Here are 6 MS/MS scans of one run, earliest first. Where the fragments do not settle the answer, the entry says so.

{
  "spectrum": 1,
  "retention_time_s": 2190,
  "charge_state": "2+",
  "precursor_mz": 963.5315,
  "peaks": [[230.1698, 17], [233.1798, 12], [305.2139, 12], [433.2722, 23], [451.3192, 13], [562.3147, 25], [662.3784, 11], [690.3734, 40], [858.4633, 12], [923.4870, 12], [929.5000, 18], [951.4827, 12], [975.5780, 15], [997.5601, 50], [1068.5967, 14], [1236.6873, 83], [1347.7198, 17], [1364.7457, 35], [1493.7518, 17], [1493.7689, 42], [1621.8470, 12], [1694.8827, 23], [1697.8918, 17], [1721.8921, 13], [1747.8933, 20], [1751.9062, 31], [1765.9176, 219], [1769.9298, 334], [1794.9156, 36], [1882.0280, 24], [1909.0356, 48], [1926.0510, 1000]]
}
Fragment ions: nothing assigned
Putative peptide: unidentified

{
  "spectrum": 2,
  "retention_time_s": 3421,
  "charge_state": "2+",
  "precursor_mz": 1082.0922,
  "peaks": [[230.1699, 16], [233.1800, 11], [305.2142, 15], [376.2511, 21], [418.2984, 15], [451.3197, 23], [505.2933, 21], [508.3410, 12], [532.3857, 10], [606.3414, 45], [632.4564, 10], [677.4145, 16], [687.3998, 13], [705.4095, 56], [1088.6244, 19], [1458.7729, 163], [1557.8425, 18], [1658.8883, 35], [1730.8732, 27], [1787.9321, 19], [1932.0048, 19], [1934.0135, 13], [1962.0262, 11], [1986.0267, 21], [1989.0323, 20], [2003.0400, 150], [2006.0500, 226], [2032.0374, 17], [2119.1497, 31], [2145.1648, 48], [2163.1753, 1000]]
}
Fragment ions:
451.3197,y1 +K(tmtpro)
508.3410,y2 +G
1458.7729,y12
1557.8425,y13 +V
1658.8883,y14 +T
1787.9321,y15 +E
376.2511,b1 +(tmtpro)-A
505.2933,b2 +E
606.3414,b3 +T
705.4095,b4 +V
687.3998,b4-H2O
677.4145,a4
2163.1753,p
305.2142,whole tag
Putative peptide: (tmtpro)-AETVPSGEVGSTTLGK(tmtpro) with a sodium ion in place of a proton (+21.982 Da) (unlocalised)
Conf.: low, 40%
Competing matches: other [low, 60%]

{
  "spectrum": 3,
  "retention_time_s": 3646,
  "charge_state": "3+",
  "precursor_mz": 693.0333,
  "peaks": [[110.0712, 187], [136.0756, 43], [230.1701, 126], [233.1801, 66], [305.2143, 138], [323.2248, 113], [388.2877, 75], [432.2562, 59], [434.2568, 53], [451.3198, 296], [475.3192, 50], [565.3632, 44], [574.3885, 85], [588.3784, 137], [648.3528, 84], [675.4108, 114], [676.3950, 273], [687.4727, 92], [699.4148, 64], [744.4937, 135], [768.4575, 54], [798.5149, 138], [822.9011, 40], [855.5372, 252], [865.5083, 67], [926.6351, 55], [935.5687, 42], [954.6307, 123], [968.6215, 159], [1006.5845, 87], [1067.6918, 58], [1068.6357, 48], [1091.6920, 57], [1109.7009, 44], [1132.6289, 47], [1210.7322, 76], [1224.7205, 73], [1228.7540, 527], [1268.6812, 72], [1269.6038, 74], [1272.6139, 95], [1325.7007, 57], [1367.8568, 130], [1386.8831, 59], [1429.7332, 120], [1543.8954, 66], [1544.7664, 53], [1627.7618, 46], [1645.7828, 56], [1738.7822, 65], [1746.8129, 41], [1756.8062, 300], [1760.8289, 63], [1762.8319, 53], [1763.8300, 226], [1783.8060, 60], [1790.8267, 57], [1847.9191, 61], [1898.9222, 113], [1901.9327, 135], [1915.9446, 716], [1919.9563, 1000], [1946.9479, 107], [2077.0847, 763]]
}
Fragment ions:
451.3198,y1 +K(tmtpro)
565.3632,y2 +N
1429.7332,y9
1544.7664,y10 +D
434.2568,b1 +(tmtpro)-E
648.3528,b3 +VD
675.4108,y3-H2O
676.3950,y3-NH3
2077.0847,p
305.2143,whole tag
Putative peptide: (tmtpro)-EVDEQMLNVQNK(tmtpro) + a sodium ion in place of a proton (+21.982 Da) (site open)
Conf.: low, 40%
Competing matches: other [low, 60%]

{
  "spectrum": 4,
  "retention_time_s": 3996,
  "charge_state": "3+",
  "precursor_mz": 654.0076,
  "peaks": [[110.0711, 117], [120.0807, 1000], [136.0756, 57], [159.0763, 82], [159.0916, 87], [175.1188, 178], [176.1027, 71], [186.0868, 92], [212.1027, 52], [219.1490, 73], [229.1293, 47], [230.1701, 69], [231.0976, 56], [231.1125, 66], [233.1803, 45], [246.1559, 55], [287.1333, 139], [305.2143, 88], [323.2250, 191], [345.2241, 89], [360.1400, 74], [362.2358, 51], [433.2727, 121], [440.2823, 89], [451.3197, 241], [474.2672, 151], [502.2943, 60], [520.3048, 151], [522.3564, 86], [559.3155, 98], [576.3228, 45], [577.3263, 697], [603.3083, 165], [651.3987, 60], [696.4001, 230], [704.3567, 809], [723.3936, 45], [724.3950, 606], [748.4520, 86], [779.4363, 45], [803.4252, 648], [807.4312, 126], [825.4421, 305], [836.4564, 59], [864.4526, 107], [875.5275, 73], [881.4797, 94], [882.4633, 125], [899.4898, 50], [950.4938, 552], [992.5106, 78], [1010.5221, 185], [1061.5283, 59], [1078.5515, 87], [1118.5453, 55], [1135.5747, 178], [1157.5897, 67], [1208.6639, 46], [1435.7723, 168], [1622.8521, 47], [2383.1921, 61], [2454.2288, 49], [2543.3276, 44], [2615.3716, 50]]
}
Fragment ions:
175.1188,y1 +R
246.1559,y2 +A
345.2241,y3 +V
474.2672,y4 +E
603.3083,y5 +E
704.3567,y6 +T
803.4252,y7 +V
950.4938,y8 +F
1078.5515,y9 +Q
1135.5747,y10 +G
362.2358,b1 +(tmtpro)-G
433.2727,b2 +A
520.3048,b3 +S
577.3263,b4 +G
724.3950,b5 +F
825.4421,b6 +T
882.4633,b7 +G
1010.5221,b8 +Q
1157.5897,b9 +F
229.1293,y2-NH3
1061.5283,y9-NH3
1118.5453,y10-NH3
502.2943,b3-H2O
559.3155,b4-H2O
807.4312,b6-H2O
864.4526,b7-H2O
992.5106,b8-H2O
696.4001,a5
159.0763,internal-AS
186.0868,internal-GQ
231.0976,internal-TE
287.1333,internal-TGQ
360.1400,internal-TEE
120.0807,Imm-F
305.2143,whole tag
Putative peptide: (tmtpro)-GASGFTGQFVTEEVAR
Conf.: high, 99%
Competing matches: n/a

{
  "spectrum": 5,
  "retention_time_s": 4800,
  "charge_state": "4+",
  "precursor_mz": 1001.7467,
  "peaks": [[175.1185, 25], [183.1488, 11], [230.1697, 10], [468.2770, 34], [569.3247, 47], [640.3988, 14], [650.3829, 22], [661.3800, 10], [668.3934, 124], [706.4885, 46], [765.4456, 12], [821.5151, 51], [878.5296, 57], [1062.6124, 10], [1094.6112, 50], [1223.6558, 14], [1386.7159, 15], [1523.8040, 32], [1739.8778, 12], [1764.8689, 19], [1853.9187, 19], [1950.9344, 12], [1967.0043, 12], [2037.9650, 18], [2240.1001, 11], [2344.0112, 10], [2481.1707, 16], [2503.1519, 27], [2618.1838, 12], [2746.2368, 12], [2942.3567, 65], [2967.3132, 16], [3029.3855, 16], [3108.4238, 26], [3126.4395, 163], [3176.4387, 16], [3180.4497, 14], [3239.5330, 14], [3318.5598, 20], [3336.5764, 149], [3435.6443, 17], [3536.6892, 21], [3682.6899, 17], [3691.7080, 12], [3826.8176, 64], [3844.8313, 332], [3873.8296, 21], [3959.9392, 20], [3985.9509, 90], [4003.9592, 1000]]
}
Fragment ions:
175.1185,y1 +R
706.4885,y3 +K(tmtpro)V
821.5151,y4 +D
1094.6112,y7 +GTD
1223.6558,y8 +E
1386.7159,y9 +Y
1764.8689,y13
1950.9344,y15 +GE
2037.9650,y16 +S
2503.1519,y20
2618.1838,y21 +D
2746.2368,y22 +Q
2942.3567,y24 +PV
3029.3855,y25 +S
3126.4395,y26 +P
3239.5330,y27 +L
3336.5764,y28 +P
3435.6443,y29 +V
3536.6892,y30 +T
468.2770,b1 +(tmtpro)-Y
569.3247,b2 +T
668.3934,b3 +V
765.4456,b4 +P
878.5296,b5 +L
1062.6124,b7 +PS
1739.8778,b13
1853.9187,b14 +N
1967.0043,b15 +L
2240.1001,b18 +SGE
3108.4238,y26-H2O
3318.5598,y28-H2O
650.3829,b3-H2O
640.3988,a3
4003.9592,p
Putative peptide: (tmtpro)-YTVPLPSPVQDSENLSGESGSFYEGTDDK(tmtpro)VR and a sodium ion in place of a proton (+21.982 Da), position not fixed by the fragments
Conf.: fairly high, 90%
Competing matches: n/a

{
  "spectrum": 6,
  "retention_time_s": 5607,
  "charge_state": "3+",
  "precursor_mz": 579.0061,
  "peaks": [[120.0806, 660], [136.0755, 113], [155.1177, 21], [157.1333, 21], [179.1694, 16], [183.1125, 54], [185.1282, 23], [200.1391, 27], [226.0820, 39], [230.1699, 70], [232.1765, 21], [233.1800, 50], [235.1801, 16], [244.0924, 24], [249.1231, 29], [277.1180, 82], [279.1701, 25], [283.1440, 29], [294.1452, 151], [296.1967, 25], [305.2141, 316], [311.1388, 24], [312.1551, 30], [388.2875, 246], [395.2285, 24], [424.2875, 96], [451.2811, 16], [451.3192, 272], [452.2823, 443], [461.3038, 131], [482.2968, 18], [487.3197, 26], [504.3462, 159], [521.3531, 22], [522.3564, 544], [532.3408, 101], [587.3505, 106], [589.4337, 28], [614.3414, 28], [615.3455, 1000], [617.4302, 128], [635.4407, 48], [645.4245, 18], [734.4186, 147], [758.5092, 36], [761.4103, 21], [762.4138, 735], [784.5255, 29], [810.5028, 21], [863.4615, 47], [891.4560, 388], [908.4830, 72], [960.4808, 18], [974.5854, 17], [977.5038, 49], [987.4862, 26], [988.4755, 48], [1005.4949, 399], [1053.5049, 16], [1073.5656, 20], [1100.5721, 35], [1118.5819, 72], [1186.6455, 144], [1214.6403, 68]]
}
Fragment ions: nothing assigned
Putative peptide: none found

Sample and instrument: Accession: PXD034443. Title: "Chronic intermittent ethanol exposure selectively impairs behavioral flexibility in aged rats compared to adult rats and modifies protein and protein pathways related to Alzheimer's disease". Material from Rattus norvegicus was analysed. Experimental condition: material: hippocampus; time: aged (70 weeks old at start); tmt mix: ethanol gavage and water gavage rats; fraction: 21. Digested with trypsin. The measurements were made on Q Exactive HF.